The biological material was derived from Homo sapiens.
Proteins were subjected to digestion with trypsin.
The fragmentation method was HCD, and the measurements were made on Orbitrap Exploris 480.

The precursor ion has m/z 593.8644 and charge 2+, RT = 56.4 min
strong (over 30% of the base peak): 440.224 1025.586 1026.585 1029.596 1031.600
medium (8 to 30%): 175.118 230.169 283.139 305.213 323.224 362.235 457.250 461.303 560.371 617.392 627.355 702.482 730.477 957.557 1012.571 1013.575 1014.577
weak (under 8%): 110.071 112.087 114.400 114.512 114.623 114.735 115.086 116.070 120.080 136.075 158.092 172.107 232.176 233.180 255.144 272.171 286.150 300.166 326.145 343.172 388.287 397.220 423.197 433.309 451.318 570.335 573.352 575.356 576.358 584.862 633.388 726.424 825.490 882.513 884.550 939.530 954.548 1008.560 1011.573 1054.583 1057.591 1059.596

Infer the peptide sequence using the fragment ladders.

The neutral mass calculated from the precursor m/z 593.8644 and charge 2+ is 1185.714 Da.

Here is the y series, read from the C-terminus and starting from water plus a proton (19.018):
y1 175.118: +156.100 = R
y 457.250: +282.132 = a gap that this step does not resolve
y 570.335: +113.085 = L/I
y 627.355: +57.020 = G
y 726.424: +99.069 = V
y 825.490: +99.066 = V
Gap from the last y ion to MH+: 361.23 = G with the terminal +304.21

Stepping through the b ions from the N-terminus, beginning from a proton (1.007):
b1 362.235: +361.228 = G with the terminal +304.21
b2 461.303: +99.068 = V
b3 560.371: +99.068 = V
b4 617.392: +57.021 = G
b5 730.477: +113.085 = L/I
b7 884.550: +154.073 = possibly G + P
Difference between MH+ less water and the last b ion: 284.16 = possibly Q + R

Across the two ladders, b 884.550 to the complement of y 175.118: 128.06 = Q

Combined: (+304.21)-GVVGL<154.073>QR. These steps give only the mass of each gap. L stands for leucine or isoleucine, which have the same mass.

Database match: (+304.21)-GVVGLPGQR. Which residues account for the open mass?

154.073 Da is PG, whose residues add up to 154.074.
Its calculated mass is 1185.715 Da, and the precursor gives 1185.714.

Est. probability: 99%
Peak annotations: 175.118 y1+; 457.250 y4+; 570.335 y5+; 627.355 y6+; 726.424 y7+; 825.490 y8+; 362.235 b1+; 461.303 b2+; 560.371 b3+; 617.392 b4+; 730.477 b5+; 884.550 b7+; 158.092 y1-NH3+; 286.150 y2-NH3+; 343.172 y3-NH3+; 440.224 y4-NH3+; 433.309 a2+; 702.482 a5+; 584.862 prec-H2O++; 283.139 internal PGQ; 112.087 imm. R-NH3; 305.213 intact tag